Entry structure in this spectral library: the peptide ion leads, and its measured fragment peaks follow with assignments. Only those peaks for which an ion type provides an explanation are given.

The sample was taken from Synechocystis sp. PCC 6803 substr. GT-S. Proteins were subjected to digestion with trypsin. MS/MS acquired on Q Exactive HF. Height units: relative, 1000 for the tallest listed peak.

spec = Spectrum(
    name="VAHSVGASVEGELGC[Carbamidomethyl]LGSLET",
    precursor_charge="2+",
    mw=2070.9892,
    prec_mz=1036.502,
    peakList=[(231.097,564,"y2-18"),(243.134,438,"int(EL)"),(249.107,245,"y2"),(387.187,470,"int(ASVE)"),(476.263,279,"b5-18"),(488.238,409,"y5-18"),(494.271,354,"b5"),(619.328,369,"y6"),(622.331,524,"b7"),(709.362,311,"b8"),(727.336,262,"b15^2"),(790.419,509,"b9-18"),(808.428,252,"b9"),(836.386,229,"y8"),(846.904,532,"b18-18^2"),(937.474,730,"b10"),(994.499,412,"b11"),(1123.540,980,"b12"),(1236.622,1000,"b13"),(1293.643,456,"b14"),(1453.673,562,"b15"),(1566.755,741,"b16"),(1710.809,230,"b18")]
)
Confidence: firm

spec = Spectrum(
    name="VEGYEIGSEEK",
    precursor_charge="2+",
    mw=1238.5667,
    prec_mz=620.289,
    peakList=[(86.097,65,"L/I immonium"),(102.055,101,"E immonium"),(129.103,33,"y1-18"),(136.076,82,"Y immonium"),(147.113,45,"y1"),(193.097,68,"int(GY-28)"),(201.123,903,"a2"),(221.093,53,"int(GY)"),(229.118,703,"b2"),(258.145,42,"a3"),(276.155,59,"y2"),(286.139,206,"b3"),(293.113,48,"int(YE)"),(332.124,35,"int(EGY-18)"),(350.135,78,"int(EGY)"),(387.186,35,"y3-18"),(405.197,36,"y3"),(421.207,126,"a4"),(449.204,20,"b4"),(479.178,38,"int(EGYE)"),(492.230,74,"y4"),(549.251,412,"y5"),(662.334,299,"y6"),(773.373,51,"y7-18"),(791.377,292,"y7"),(954.433,103,"y8"),(1011.462,1000,"y9"),(1122.496,56,"y10-18"),(1140.505,199,"y10")]
)
Confidence: firm

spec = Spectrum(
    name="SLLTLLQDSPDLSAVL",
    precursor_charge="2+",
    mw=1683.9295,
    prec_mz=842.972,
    peakList=[(143.118,168,"int(AV-28)"),(171.113,197,"int(AV)"),(173.128,243,"a2"),(201.123,706,"b2"),(213.087,190,"int(PD)"),(215.139,133,"int(LT)"),(231.170,938,"y2"),(258.144,155,"int(SAV)"),(314.207,442,"b3"),(326.171,180,"int(PDL)"),(397.244,626,"b4-18"),(413.202,136,"int(SPDL)"),(415.254,531,"b4"),(500.345,137,"a5"),(510.328,1000,"b5-18"),(528.339,641,"b5"),(583.309,209,"int(PDLSAV)"),(623.412,509,"b6-18"),(641.423,770,"b6"),(714.407,157,"y7"),(769.484,232,"b7"),(884.508,228,"b8"),(953.531,200,"b9-18"),(971.540,428,"b9"),(1183.623,492,"b11"),(1365.732,298,"b13-18"),(1436.762,199,"b14-18"),(1437.768,202,"b14-18 isotope")]
)
Confidence: firm

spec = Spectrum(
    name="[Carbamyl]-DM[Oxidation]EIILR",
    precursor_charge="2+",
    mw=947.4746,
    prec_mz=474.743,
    peakList=[(175.119,419,"y1"),(288.203,300,"y2"),(306.075,220,"b2"),(401.287,526,"y3"),(435.117,184,"b3"),(514.371,512,"y4"),(625.401,118,"y5-18"),(643.413,1000,"y5")]
)
Confidence: good